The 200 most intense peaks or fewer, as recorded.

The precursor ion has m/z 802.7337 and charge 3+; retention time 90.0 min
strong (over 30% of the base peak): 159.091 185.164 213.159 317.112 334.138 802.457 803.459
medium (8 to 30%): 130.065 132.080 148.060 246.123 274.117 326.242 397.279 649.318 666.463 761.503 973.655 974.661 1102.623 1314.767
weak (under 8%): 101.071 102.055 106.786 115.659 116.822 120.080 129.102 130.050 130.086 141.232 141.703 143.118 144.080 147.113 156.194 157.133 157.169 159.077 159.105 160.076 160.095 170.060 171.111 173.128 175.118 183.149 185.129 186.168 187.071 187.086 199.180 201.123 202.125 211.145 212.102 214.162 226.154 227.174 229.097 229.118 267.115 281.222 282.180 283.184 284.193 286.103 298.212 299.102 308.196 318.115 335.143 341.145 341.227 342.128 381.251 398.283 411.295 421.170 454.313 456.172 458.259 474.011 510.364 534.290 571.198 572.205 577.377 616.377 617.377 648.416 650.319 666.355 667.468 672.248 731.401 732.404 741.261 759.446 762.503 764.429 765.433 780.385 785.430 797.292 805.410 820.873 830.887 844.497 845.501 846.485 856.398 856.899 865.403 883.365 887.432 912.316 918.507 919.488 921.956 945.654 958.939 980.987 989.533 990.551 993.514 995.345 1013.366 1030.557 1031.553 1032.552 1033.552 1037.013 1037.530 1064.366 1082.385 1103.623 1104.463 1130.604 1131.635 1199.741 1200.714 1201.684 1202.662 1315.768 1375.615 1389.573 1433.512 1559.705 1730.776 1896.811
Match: VLIALRPPLPEDPNEDDTSWE
Confidence: 99%
Calculated mass: 2405.1751 Da; Mass error: +1.7 ppm; Bond coverage: 12 of 20; Observed mass: 2405.179 Da
Marked peaks:
148.06 → y_1
334.14 → y_2
421.17 → y_3
995.35 → y_8
1433.51 → y_12
1896.81 → y_16
213.16 → b_2
326.24 → b_3
397.28 → b_4
510.36 → b_5
666.46 → b_6
973.66 → b_9
1199.74 → b_11
1314.77 → b_12
993.51 → b_18(2+)
1037.01 → b_19(2+)
130.05 → y_1-H2O
185.16 → a_2
945.65 → a_9
157.13 → IA-CO internal
183.15 → PL-CO internal
185.13 → IA internal
199.18 → LI-CO internal
211.15 → PL internal
212.10 → PN internal
227.17 → LI internal
246.12 → SW-CO internal
274.12 → SW internal
298.21 → LIA internal
308.20 → PPL internal
341.15 → PNE internal
341.23 → ALR internal
342.13 → PED internal
411.30 → LIAL internal
454.31 → IALR internal
456.17 → EDPN internal
534.29 → PPLPE internal
571.20 → PNEDD internal
649.32 → PPLPED internal
672.25 → PNEDDT internal
102.06 → Imm-E
159.09 → Imm-W
160.10 → Imm-W 13C
186.17 → a_2 13C
214.16 → b_2 13C
335.14 → y_2 13C
398.28 → b_4 13C
572.21 → PNEDD internal 13C
650.32 → PPLPED internal 13C
667.47 → b_6 13C
974.66 → b_9 13C
1315.77 → b_12 13C

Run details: The sample was sourced from Marchantia polymorpha. Recorded for this sample: run type: fraction series; material: thallus with rhizoids; pooled conditions: Tak-1, Tak-2, Mpfer-1, Mpmri-1; extract: strong cation exchange fractionation; fraction: SCX fraction 6. Digestion: trypsin. Peptides were fragmented with HCD and the spectra were recorded on Q Exactive Plus.